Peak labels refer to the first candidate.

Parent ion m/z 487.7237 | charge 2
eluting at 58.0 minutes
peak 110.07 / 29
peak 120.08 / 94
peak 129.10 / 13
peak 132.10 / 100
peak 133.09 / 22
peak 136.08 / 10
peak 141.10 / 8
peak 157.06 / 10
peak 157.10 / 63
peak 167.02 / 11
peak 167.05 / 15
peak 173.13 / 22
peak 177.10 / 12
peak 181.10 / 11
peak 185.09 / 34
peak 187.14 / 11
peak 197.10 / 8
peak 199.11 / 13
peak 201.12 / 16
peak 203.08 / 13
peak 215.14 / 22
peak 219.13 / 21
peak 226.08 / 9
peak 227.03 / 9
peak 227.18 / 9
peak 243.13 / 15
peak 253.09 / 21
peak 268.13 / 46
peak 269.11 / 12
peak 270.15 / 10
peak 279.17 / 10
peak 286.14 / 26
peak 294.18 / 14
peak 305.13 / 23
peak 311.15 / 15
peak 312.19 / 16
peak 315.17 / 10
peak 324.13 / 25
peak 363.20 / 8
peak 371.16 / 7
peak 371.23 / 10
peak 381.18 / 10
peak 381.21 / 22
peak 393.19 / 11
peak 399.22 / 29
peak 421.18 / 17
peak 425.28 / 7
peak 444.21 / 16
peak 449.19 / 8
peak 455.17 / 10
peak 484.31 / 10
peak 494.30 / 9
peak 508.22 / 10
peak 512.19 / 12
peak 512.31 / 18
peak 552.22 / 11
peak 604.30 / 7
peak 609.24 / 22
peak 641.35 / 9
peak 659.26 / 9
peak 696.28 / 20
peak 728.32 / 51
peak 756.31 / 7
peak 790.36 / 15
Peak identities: 132.10 y(1) +L, 279.17 y(2) +F, 604.30 y(5) +HMG, 790.36 y(7) +AD, 444.21 y(8)^2 +P, 185.09 b(2) +SP, 371.16 b(4) +AD, 508.22 b(5) +H, 696.28 b(7) +MG, 157.10 a(2), 324.13 int. ADH, 421.18 int. PADH, 455.17 int. ADHM, 552.22 int. PADHM, 609.24 int. PADHMG, 110.07 H immonium, 120.08 F immonium
Putative peptide: SPADHMGFL
Conf.: almost certain, 99%
Alternative assignments: none
Modifications: none | Molecular formula: C43H63N11O13S | Calculated monoisotopic mass: 973.4328 Da | Share of listed intensity explained: 41% | From protein: Sesquipedalian-2 (PHETA2, Q6ICB4) | Measured neutral mass: 973.433 Da | Order taken from the database: A3-D4, M6-G7

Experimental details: Organism(s): Homo sapiens. Sample conditions: material: lung tumor tissue; clinical group: non-small cell lung carcinoma; extract: MHC class I immunoprecipitation (W6/32), eluted peptides. The workflow contained no protease digestion step. For these measurements the instrument was orbitrap.